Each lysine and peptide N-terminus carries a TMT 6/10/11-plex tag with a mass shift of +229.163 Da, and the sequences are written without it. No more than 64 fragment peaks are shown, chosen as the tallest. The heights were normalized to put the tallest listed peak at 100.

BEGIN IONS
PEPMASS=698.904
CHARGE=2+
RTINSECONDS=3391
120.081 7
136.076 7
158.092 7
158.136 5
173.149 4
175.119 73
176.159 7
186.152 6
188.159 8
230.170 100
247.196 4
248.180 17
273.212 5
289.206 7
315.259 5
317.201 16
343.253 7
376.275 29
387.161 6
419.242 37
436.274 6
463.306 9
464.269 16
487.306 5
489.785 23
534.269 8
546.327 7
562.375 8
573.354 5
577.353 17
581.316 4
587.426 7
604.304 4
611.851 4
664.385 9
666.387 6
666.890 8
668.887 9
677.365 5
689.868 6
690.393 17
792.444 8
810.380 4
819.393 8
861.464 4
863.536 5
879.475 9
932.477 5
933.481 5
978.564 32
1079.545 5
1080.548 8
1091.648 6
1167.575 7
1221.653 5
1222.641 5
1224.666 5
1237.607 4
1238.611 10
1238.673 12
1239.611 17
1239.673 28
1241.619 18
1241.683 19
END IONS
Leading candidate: KFEDLMR - moderate, 80%
Observed mass: 1395.793 Da
Fragment ions:
  175.119 y1
  419.242 y3
  534.269 y4
  810.380 y6
  587.426 b1
  863.536 b3
  978.564 b4
  489.785 b4++
  1091.648 b5
  546.327 b5++
  611.851 b6++
  158.092 y1-NH3
  690.393 parent-NH3++
  120.081 imm. F
  230.170 whole tag

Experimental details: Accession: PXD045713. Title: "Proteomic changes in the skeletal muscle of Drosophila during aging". Sample from Drosophila melanogaster. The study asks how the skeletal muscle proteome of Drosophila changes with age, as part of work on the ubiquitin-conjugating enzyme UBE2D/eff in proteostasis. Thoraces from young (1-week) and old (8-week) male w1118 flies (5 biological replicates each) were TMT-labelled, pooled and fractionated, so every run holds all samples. Conditions of this sample: run type: fraction series; strain: w1118; material: thorax (skeletal muscle), male; mixed conditions: age 1 week and 8 weeks; fraction: 2. Protease used: trypsin. Mass spectrometer: Orbitrap Fusion. Fragmentation method: HCD.